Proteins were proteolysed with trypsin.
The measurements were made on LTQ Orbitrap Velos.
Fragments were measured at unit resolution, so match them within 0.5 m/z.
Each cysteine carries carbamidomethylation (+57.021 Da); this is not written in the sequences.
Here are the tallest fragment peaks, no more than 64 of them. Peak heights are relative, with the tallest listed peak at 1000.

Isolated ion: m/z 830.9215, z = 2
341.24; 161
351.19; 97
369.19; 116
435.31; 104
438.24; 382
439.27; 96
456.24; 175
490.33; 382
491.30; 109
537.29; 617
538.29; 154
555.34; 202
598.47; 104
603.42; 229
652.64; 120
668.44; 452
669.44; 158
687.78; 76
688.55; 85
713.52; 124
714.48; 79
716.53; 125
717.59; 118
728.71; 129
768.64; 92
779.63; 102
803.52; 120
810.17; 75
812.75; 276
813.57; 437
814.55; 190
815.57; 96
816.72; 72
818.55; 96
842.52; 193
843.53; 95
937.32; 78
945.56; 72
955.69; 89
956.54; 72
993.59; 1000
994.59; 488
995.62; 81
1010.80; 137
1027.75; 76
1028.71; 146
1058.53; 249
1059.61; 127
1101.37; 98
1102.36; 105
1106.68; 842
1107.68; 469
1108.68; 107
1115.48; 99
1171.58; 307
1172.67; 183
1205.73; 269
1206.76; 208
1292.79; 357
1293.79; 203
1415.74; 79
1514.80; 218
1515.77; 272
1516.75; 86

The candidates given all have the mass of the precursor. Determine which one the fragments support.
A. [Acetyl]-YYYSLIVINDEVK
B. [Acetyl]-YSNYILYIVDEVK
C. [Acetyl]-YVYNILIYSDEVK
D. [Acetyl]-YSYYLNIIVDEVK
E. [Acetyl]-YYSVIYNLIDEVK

Candidate E. Ion types: b and y; matched: 9 for A, 5 for B, 5 for C, 9 for D and 17 for E.

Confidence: good, 90%
What each peak is: [(341.24, "a2"), (351.19, "b2-18"), (369.19, "b2"), (438.24, "b3-18"), (439.27, "b3-18 iso1"), (456.24, "b3"), (490.33, "y4"), (491.30, "y4 iso1"), (537.29, "b4-18"), (538.29, "b4-18 iso1"), (555.34, "b4"), (603.42, "y5"), (668.44, "b5"), (669.44, "b5 iso1"), (716.53, "y6"), (728.71, "y12^2"), (945.56, "b7"), (993.59, "y8"), (994.59, "y8 iso1"), (1058.53, "b8"), (1059.61, "b8 iso1"), (1106.68, "y9"), (1107.68, "y9 iso1"), (1171.58, "b9"), (1172.67, "b9 iso1"), (1205.73, "y10"), (1206.76, "y10 iso1"), (1292.79, "y11"), (1293.79, "y11 iso1"), (1415.74, "b11"), (1514.80, "b12")]